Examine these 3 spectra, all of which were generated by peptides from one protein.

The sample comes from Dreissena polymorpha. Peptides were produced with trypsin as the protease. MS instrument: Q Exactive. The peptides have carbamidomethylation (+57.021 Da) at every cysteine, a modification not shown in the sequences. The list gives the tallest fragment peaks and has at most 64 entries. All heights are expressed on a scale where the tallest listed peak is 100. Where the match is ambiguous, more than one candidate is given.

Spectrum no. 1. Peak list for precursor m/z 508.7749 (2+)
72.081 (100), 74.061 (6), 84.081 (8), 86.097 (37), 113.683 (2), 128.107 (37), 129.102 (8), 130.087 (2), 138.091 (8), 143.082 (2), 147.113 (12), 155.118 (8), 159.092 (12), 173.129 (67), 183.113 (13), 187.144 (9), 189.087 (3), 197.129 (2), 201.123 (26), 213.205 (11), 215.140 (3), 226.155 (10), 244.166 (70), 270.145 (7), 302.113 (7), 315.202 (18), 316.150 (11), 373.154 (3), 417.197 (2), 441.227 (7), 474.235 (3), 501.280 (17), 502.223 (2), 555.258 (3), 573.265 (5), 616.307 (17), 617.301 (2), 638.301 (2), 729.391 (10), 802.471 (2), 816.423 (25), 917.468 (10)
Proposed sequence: VTSIDWAPK (near certain, 99%)
Annotated peaks:
- 72.081: Imm-V
- 74.061: Imm-T
- 84.081: Imm-K-NH3
- 86.097: Imm-L/I
- 129.102: y(1)-H2O
- 130.087: y(1)-NH3
- 147.113: y(1)
- 159.092: Imm-W
- 173.129: a(2)
- 183.113: b(2)-H2O
- 189.087: internal-TS
- 201.123: b(2)
- 226.155: y(2)-H2O
- 244.166: y(2)
- 270.145: b(3)-H2O
- 302.113: internal-DW
- 315.202: y(3)
- 316.150: internal-SID
- 417.197: internal-TSID
- 501.280: y(4)
- 616.307: y(5)
- 729.391: y(6)
- 816.423: y(7)
- 917.468: y(8)

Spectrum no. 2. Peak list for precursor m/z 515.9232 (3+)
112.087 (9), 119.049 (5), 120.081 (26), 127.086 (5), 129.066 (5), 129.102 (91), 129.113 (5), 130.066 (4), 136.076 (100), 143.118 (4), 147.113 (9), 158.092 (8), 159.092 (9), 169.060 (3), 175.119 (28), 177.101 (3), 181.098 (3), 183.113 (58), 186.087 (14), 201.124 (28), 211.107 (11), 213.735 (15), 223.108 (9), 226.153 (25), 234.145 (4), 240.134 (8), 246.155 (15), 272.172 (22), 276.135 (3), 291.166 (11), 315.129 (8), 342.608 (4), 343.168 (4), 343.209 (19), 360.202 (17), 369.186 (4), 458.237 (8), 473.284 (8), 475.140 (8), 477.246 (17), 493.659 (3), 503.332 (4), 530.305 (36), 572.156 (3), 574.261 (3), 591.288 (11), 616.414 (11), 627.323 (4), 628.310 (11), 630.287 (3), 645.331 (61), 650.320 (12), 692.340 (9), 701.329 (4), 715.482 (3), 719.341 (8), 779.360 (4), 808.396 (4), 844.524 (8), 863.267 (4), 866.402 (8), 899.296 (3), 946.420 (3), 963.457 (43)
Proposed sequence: EVEPKPSSTNWGSK (near certain, 99%)
Annotated peaks:
- 129.102: y(1)-H2O
- 147.113: y(1)
- 159.092: Imm-W
- 201.124: a(2)
- 211.107: b(2)-H2O
- 234.145: y(2)
- 291.166: y(3)
- 477.246: y(4)
- 574.261: y(5)-NH3
- 591.288: y(5)
- 628.310: b(11)²⁺
- 650.320: y(12)-H2O²⁺
- 692.340: y(6)
- 779.360: y(7)
- 866.402: y(8)
- 946.420: y(9)-NH3
- 963.457: y(9)

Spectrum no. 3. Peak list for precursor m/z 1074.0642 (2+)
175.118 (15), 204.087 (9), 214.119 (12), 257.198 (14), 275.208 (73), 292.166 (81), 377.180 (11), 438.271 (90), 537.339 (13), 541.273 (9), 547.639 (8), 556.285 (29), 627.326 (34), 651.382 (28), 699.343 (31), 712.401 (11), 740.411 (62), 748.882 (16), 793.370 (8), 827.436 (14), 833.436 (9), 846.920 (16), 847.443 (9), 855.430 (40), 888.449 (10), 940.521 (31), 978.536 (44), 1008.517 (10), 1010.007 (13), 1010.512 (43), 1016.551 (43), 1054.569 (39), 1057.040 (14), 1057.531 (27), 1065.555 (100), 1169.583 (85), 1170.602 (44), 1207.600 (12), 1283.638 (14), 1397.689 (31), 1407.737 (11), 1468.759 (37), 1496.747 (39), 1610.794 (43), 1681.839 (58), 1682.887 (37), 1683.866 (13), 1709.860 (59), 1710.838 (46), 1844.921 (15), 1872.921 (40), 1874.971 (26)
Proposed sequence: DRNGLALSLNDNNVNVYKK (near certain, 99%)
Annotated peaks:
- 214.119: internal-NV
- 257.198: y(2)-H2O
- 275.208: y(2)
- 292.166: internal-YK
- 377.180: internal-NVY
- 438.271: y(3)
- 537.339: y(4)
- 556.285: b(5)
- 627.326: b(6)
- 651.382: y(5)
- 699.343: b(13)²⁺
- 740.411: b(7)
- 748.882: b(14)²⁺
- 827.436: b(8)
- 846.920: b(16)-NH3²⁺
- 855.430: b(16)²⁺
- 940.521: b(9)
- 978.536: y(8)
- 1016.551: y(18)²⁺
- 1054.569: b(10)
- 1065.555: parent-NH3²⁺
- 1169.583: b(11)
- 1207.600: y(10)
- 1283.638: b(12)
- 1397.689: b(13)
- 1407.737: y(12)
- 1468.759: a(14)
- 1496.747: b(14)
- 1610.794: b(15)
- 1709.860: b(16)
- 1844.921: a(17)
- 1872.921: b(17)

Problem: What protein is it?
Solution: Actin-related protein 2/3 complex subunit (DPMN_024500, A0A9D4RBN6).

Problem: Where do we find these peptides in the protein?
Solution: DRNGLALSLNDNNVNVYKK (20-38), VTSIDWAPK (56-64), EVEPKPSSTNWGSK (176-189).

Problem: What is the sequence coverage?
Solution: 42 of 371 residues covered (11%).